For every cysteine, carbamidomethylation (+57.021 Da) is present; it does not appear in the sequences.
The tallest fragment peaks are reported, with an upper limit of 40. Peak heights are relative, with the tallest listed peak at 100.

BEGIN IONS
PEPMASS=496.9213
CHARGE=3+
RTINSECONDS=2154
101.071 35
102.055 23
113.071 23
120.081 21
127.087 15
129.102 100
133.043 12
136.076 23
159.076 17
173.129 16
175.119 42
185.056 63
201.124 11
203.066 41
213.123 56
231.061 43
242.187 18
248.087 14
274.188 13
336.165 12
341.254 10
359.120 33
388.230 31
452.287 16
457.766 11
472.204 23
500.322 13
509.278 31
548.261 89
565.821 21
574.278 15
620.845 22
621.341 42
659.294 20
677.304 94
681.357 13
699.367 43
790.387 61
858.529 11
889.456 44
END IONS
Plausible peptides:
#1 DDQLKVIECNVR | 0.99
Mods: only the fixed ones; Intensity explained: 65%
Annotated peaks: y5 at 677.304 | y4 at 548.261 | y6 at 790.387 | y7 at 889.456 | b2 at 231.061 | b6 at 699.367 | y1 at 175.119 | y10-17^2 at 621.341 | a2 at 203.066 | imm(Q) at 101.071 | b3 at 359.120 | y8^2 at 509.278 | y3 at 388.230 | b4 at 472.204 | imm(E) at 102.055 | y10-18^2 at 620.845 | y9^2 at 565.821 | y5-18 at 659.294 | int(LK) at 242.187 | b6-18 at 681.357 | y2 at 274.188 | imm(C(cam)) at 133.043 | int(LKV) at 341.254

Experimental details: Source organism: Homo sapiens. enzyme=trypsin. Fragmented using HCD.